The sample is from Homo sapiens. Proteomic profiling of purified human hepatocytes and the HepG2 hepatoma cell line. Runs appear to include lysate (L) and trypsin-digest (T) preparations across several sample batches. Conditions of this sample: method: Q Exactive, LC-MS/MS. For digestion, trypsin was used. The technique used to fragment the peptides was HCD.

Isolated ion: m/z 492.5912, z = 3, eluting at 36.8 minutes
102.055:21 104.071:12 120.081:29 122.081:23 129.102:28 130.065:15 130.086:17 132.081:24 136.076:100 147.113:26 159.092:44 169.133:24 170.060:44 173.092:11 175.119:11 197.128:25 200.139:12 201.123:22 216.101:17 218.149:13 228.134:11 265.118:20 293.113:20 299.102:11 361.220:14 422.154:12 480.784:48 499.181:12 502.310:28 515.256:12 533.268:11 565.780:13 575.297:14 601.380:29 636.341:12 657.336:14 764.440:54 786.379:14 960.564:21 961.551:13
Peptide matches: {"WEAEPVYVQRAK": "very high"}
PTMs: none
Elemental formula: C68H102N18O19
Theoretical neutral mass: 1474.7569 Da
Source protein: Zinc-alpha-2-glycoprotein (AZGP1, P25311)
Order not fixed by the main ion series: W1-E4, P5-V6, Q9-R10
Fragment assignments:
102.055 21 imm E
104.071 12 none
120.081 29 none
122.081 23 none
129.102 28 y1-H2O
130.065 15 none
130.086 17 y1-NH3
132.081 24 none
136.076 100 imm Y
147.113 26 y1
159.092 44 imm W
169.133 24 internal PV-CO
170.060 44 none
173.092 11 none
175.119 11 none
197.128 25 internal PV
200.139 12 y2-H2O
201.123 22 y2-NH3
216.101 17 none
218.149 13 y2
228.134 11 internal VQ
265.118 20 none
293.113 20 none
299.102 11 none
361.220 14 none
422.154 12 none
480.784 48 y8²⁺
499.181 12 none
502.310 28 y4
515.256 12 none
533.268 11 none
565.780 13 none
575.297 14 none
601.380 29 y5
636.341 12 y11-H2O²⁺
657.336 14 none
764.440 54 y6
786.379 14 none
960.564 21 y8
961.551 13 none